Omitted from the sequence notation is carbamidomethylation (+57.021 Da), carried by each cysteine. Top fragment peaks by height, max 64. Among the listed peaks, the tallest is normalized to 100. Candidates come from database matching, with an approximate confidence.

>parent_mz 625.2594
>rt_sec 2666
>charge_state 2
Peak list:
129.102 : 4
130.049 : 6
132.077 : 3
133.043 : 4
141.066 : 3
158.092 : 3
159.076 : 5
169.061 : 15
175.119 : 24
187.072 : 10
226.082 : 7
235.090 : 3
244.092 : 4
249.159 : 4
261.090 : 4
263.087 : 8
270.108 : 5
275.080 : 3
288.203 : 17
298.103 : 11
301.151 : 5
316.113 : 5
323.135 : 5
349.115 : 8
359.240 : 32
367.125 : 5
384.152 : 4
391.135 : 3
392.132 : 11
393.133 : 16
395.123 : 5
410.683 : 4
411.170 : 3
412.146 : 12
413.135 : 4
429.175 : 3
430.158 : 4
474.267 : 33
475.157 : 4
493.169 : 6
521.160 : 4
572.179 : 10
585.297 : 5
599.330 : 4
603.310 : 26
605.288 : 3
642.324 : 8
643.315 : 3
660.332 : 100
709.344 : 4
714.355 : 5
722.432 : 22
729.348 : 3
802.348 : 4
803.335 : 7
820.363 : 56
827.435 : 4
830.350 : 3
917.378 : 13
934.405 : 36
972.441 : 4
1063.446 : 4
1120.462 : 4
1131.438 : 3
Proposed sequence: EGENCGEDALR - near certain
Calculated monoisotopic mass: 1248.5041 Da
Mass error: +0.1 ppm
Bond coverage: 10 of 10
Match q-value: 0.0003
Residues whose order the peaks leave open: none
Peaks accounted for:
133.043 immonium C(cam)
158.092 y1-NH3
159.076 a2
169.061 b2-H2O
175.119 y1
187.072 b2
226.082 internal-EN-H2O
244.092 internal-EN
275.080 internal-NC
288.203 y2
298.103 b3-H2O
316.113 b3
359.240 y3
410.683 y7 2+
412.146 b4-H2O
413.135 b4-NH3
430.158 b4
474.267 y4
572.179 b5-H2O
585.297 y5-H2O
603.310 y5
642.324 y6-H2O
660.332 y6
802.348 y7-H2O
803.335 y7-NH3
820.363 y7
917.378 y8-NH3
934.405 y8
1063.446 y9
1120.462 y10

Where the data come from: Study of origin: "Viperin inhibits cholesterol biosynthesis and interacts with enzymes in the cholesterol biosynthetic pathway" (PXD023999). The sample originates from Homo sapiens. Sample conditions: strain: HEK293T; material: cells; genotype: 3x-FLAG-viperin overexpression; treatment: anti-FLAG pull-down; extract: anti-FLAG immunoprecipitation. Protease used: trypsin. MS instrument: Orbitrap Fusion | fragmentation: HCD.